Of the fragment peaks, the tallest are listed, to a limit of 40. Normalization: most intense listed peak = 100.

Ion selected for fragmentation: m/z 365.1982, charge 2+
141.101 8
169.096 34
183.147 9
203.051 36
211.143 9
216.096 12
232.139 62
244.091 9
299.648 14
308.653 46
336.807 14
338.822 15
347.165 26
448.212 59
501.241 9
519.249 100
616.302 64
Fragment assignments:
* 232.139 = y2 +GR
* 347.165 = y3 +N[+0.9840]
* 448.212 = y4 +T
* 519.249 = y5 +A
* 616.302 = y6 +P
* 308.653 = y6^2
* 211.143 = b2 +LP
* 216.096 = y4-NH3^2
* 501.241 = y5-H2O
* 299.648 = y6-H2O^2
* 183.147 = a2
* 141.101 = int(PA-CO)
* 169.096 = int(PA)
Proposed peptides: {"LPATN[+0.9840]GR": 0.99}
Mods: deamidation on N5; Molecular formula: C30H52N10O11; Precursor error: +0.2 ppm; Bonds covered: 5 of 6; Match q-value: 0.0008; Source protein: Tol-Pal system protein TolB (tolB, Q9KR11); Protein positions: 434-440; Taxon: Vibrio cholerae; Measured neutral mass: 728.382 Da; Order not fixed by the main ion series: G6-R7

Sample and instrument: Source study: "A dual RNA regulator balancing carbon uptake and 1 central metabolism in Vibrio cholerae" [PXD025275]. The sample was taken from Vibrio cholerae O1 biovar El Tor str. N16961. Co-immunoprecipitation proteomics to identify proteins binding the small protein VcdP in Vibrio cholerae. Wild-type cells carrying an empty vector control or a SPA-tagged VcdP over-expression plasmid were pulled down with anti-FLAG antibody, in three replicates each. Enzyme used for proteolysis: trypsin. How were the spectra acquired? On Q Exactive Plus, using HCD.